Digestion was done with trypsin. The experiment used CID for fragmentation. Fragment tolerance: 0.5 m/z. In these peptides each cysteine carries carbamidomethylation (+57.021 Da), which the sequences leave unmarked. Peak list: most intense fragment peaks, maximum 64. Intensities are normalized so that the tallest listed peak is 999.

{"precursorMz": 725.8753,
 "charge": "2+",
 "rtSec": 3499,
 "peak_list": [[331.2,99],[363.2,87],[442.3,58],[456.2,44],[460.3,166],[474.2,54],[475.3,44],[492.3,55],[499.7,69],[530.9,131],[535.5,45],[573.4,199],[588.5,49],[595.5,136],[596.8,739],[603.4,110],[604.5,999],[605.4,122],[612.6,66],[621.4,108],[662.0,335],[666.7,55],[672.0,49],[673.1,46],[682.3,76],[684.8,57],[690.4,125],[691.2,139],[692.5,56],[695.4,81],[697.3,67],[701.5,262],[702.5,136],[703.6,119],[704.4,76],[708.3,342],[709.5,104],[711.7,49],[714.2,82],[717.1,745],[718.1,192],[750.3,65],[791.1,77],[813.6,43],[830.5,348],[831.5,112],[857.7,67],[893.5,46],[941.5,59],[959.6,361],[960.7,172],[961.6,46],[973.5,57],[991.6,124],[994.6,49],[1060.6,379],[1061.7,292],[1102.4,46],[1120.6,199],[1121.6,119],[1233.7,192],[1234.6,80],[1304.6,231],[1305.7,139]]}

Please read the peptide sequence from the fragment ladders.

The neutral mass calculated from the precursor m/z 725.8753 and charge 2+ is 1449.736 Da.

The y series goes from the C-terminus, and its starting value is water plus a proton (19.018):
y 331.2: +312.2 = maybe R + R
y 460.3: +129.1 = E
y 573.4: +113.1 = L/I
y 701.5: +128.1 = K/Q
y 830.5: +129.0 = E
y 959.6: +129.1 = E
y 1060.6: +101.0 = T
From the last y ion to the intact peptide (MH+): 390.1 = a gap, left open

The b series goes from the N-terminus, and its starting value is a proton (1.007):
b 492.3: +491.3 = a gap, left open
b 621.4: +129.1 = E
b 750.3: +128.9 = E
b 991.6: +241.3 = a gap that may be K/Q + L/I (this step gives no order)
b 1120.6: +129.0 = E
b 1233.7: +113.1 = L/I
b 1304.6: +70.9 = A
MH+ - H2O - last b ion: 128.1 = K/Q

Sequence with mass gaps: {390.1}TEE(K/Q)LELA(K/Q). L = Leu or Ile.

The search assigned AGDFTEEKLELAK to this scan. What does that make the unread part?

AGDF accounts for the 390.1 gap (calc. 390.154).
Its calculated mass is 1449.735 Da, and the precursor gives 1449.736.

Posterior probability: 99%
Peak identities:
- 331.2: y3
- 363.2: a4
- 442.3: y4-H2O
- 460.3: y4
- 474.2: b5-H2O
- 492.3: b5
- 530.9: y9++
- 573.4: y5
- 595.5: y10-H2O++
- 604.5: y10++
- 621.4: b6
- 662.0: y11++
- 690.4: y12++
- 701.5: y6
- 702.5: y6 iso1
- 717.1: precursor-H2O++
- 750.3: b7
- 813.6: y7-NH3
- 830.5: y7
- 831.5: y7 iso1
- 941.5: y8-H2O
- 959.6: y8
- 960.7: y8 iso1
- 973.5: b9-H2O
- 991.6: b9
- 1060.6: y9
- 1061.7: y9 iso1
- 1120.6: b10
- 1121.6: b10 iso1
- 1233.7: b11
- 1234.6: b11 iso1
- 1304.6: b12
- 1305.7: b12 iso1